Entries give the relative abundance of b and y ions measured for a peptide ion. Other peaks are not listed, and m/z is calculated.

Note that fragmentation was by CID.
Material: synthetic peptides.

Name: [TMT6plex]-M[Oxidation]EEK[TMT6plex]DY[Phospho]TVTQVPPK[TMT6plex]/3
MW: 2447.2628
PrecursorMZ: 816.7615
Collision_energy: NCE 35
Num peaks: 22
285.694 1 y3(2+)
376.276 23 y1
377.206 5 b1
473.328 8 y2
554.291 6 b5(2+)
570.381 62 y3
635.291 2 b3
669.450 10 y4
671.354 1 y9(2+)
675.806 2 b6(2+)
726.330 3 b7(2+)
775.864 8 b8(2+)
797.508 4 y5
826.388 2 b9(2+)
890.417 27 b10(2+)
898.556 7 y6
939.952 100 b11(2+)
972.018 1 y12(2+)
997.624 2 y7
1098.672 1 y8
1107.576 2 b5
1341.702 1 y9

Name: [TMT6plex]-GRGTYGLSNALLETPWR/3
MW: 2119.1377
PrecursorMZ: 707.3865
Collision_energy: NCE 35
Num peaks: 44
229.629 1 y3(2+)
280.153 1 y4(2+)
301.185 5 b4(2+)
344.674 3 y5(2+)
361.198 2 y2
382.716 1 b5(2+)
401.216 2 y6(2+)
411.227 5 b6(2+)
443.293 3 b2
458.251 12 y3
467.769 7 b7(2+)
493.277 2 y8(2+)
511.285 7 b8(2+)
550.298 4 y9(2+)
559.299 54 y4
568.307 44 b9(2+)
593.814 5 y10(2+)
601.362 4 b4
603.825 100 b10(2+)
650.356 9 y11(2+)
660.367 65 b11(2+)
678.867 19 y12(2+)
688.341 78 y5
716.909 23 b12(2+)
764.425 4 b5
781.430 75 b13(2+)
801.425 41 y6
810.923 5 y14(2+)
821.447 5 b6
831.954 28 b14(2+)
839.433 4 y15(2+)
880.481 1 b15(2+)
914.509 25 y7
917.484 6 y16(2+)
934.531 5 b7
973.520 15 b16(2+)
985.547 11 y8
1021.563 2 b8
1099.589 5 y9
1135.606 2 b9
1186.621 2 y10
1206.643 3 b10
1319.727 2 b11
1356.727 1 y12

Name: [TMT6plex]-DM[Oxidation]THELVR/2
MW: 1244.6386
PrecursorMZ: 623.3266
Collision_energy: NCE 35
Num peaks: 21
175.119 4 y1
274.187 6 y2
327.190 1 y5(2+)
345.197 77 b1
365.673 4 b4(2+)
377.714 2 y6(2+)
387.271 100 y3
430.195 42 b5(2+)
451.232 2 y7(2+)
486.737 72 b6(2+)
492.233 20 b2
516.314 11 y4
536.271 57 b7(2+)
593.280 46 b3
653.373 27 y5
730.339 15 b4
754.421 21 y6
859.382 69 b5
901.456 57 y7
972.466 18 b6
1071.534 61 b7

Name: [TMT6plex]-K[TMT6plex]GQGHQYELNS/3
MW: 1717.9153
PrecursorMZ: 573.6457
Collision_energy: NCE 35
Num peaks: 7
220.093 5 y2
483.798 20 b5(2+)
547.827 32 b6(2+)
629.359 16 b7(2+)
693.880 86 b8(2+)
750.422 100 b9(2+)
807.444 5 b10(2+)

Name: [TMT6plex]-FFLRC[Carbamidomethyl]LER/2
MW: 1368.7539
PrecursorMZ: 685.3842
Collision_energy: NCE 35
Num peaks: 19
304.162 2 y2
377.239 8 b1
397.250 4 b4(2+)
417.246 4 y3
423.734 2 y6(2+)
477.265 5 b5(2+)
497.269 3 y7(2+)
524.307 8 b2
533.807 8 b6(2+)
577.276 15 y4
598.328 46 b7(2+)
637.391 11 b3
733.377 3 y5
793.492 11 b4
846.461 4 y6
953.523 2 b5
993.530 6 y7
1066.607 3 b6
1195.650 100 b7

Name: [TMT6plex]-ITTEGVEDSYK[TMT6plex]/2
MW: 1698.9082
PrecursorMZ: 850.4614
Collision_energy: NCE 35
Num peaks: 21
343.254 15 b1
376.276 18 y1
444.302 8 b2
539.339 9 y2
545.350 7 b3
626.371 100 y3
628.814 1 y9(2+)
674.392 30 b4
731.414 13 b5
741.398 19 y4
830.482 16 b6
870.441 16 y5
959.525 13 b7
969.509 5 y6
1026.531 36 y7
1074.552 73 b8
1155.573 9 y8
1161.584 6 b9
1256.621 12 y9
1324.647 6 b10
1357.668 37 y10

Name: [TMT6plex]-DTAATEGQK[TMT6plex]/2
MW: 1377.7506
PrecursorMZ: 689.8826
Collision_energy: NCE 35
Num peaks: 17
345.197 47 b1
345.703 6 y4(2+)
376.276 62 y1
446.245 27 b2
467.264 3 y7(2+)
504.334 17 y2
517.282 39 b3
517.788 12 y8(2+)
561.356 100 y3
588.319 45 b4
791.446 45 y5
818.409 41 b6
862.483 38 y6
875.431 11 b7
933.520 35 y7
1003.489 20 b8
1034.568 47 y8

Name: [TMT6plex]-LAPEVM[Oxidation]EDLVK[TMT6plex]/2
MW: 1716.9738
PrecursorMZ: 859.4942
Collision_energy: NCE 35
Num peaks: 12
343.254 50 b1
376.276 50 y1
414.291 100 b2
475.344 17 y2
588.428 100 y3
640.387 17 b4
703.455 17 y4
739.455 17 b5
1130.560 50 b8
1304.697 83 y9
1342.713 33 b10
1375.734 33 y10

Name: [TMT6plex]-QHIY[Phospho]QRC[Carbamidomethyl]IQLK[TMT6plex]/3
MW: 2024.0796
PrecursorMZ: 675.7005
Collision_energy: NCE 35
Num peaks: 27
248.147 2 b2(2+)
304.690 1 b3(2+)
358.229 38 b1
376.276 40 y1
426.204 5 b4(2+)
445.770 1 y5(2+)
489.360 29 y2
490.234 12 b5(2+)
495.288 28 b2
523.821 16 y6(2+)
568.284 30 b6(2+)
587.850 11 y7(2+)
608.372 23 b3
617.418 40 y3
704.842 12 b8(2+)
709.365 38 y8(2+)
730.502 28 y4
765.907 33 y9(2+)
768.871 27 b9(2+)
825.413 27 b10(2+)
834.436 100 y10(2+)
851.401 7 b4
890.533 42 y5
979.460 6 b5
1046.634 1 y6
1174.693 2 y7
1417.722 2 y8

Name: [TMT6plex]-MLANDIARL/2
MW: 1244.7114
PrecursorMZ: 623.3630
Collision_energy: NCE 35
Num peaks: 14
359.240 13 y3
361.211 11 b1
472.324 81 y4
474.295 12 b2
545.332 8 b3
557.816 35 b8(2+)
587.351 2 y5
659.375 6 b4
701.394 3 y6
772.431 12 y7
774.402 100 b5
885.515 15 y8
887.486 11 b6
958.523 10 b7

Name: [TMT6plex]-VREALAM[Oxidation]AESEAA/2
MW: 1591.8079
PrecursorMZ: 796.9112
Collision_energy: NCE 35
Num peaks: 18
435.274 2 b6(2+)
485.340 2 b2
508.792 5 b7(2+)
544.310 5 b8(2+)
577.246 24 y6
608.831 32 b9(2+)
614.382 4 b3
652.348 14 b10(2+)
685.419 65 b4
716.869 100 b11(2+)
724.282 1 y7
752.387 90 b12(2+)
869.541 9 b6
1016.576 6 b7
1087.613 3 b8
1216.656 6 b9
1264.584 2 y12
1303.688 2 b10

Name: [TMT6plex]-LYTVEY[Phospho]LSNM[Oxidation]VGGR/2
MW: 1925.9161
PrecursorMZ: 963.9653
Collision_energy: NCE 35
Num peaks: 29
289.162 16 y3
343.254 64 b1
388.230 21 y4
425.216 2 y8(2+)
506.318 81 b2
535.266 26 y5
546.731 2 y9(2+)
607.365 78 b3
649.309 12 y6
660.786 8 y11(2+)
706.434 75 b4
711.310 21 y12(2+)
736.341 39 y7
792.842 5 y13(2+)
835.476 100 b5
849.425 69 y8
1078.506 63 b6
1092.454 59 y9
1191.590 69 b7
1221.497 56 y10
1278.622 16 b8
1320.565 41 y11
1392.665 17 b9
1421.613 66 y12
1539.700 9 b10
1584.676 58 y13
1638.769 15 b11
1695.790 4 b12
1752.812 14 b13

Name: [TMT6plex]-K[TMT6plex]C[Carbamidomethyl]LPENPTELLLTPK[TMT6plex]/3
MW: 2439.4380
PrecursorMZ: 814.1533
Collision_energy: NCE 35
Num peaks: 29
376.276 23 y1
430.775 2 b3(2+)
473.328 86 y2
543.823 7 b5(2+)
574.376 49 y3
587.428 1 b1
600.844 20 b6(2+)
649.371 5 b7(2+)
677.911 1 y10(2+)
687.460 50 y4
699.894 8 b8(2+)
742.432 2 y11(2+)
747.459 1 b2
764.416 49 b9(2+)
790.958 4 y12(2+)
800.544 18 y5
820.958 45 b10(2+)
860.543 7 b3
877.500 100 b11(2+)
913.628 7 y6
927.516 1 y14(2+)
934.042 64 b12(2+)
984.566 54 b13(2+)
1042.671 3 y7
1086.638 4 b5
1143.719 3 y8
1200.681 8 b6
1240.771 3 y9
1354.814 2 y10

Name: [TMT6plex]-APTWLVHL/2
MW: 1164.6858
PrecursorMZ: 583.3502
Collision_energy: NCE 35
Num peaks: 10
269.161 30 y2
301.207 3 b1
368.229 6 y3
481.313 2 y4
499.308 1 b3
517.803 84 b7(2+)
685.387 10 b4
798.471 27 b5
865.493 3 y7
897.540 100 b6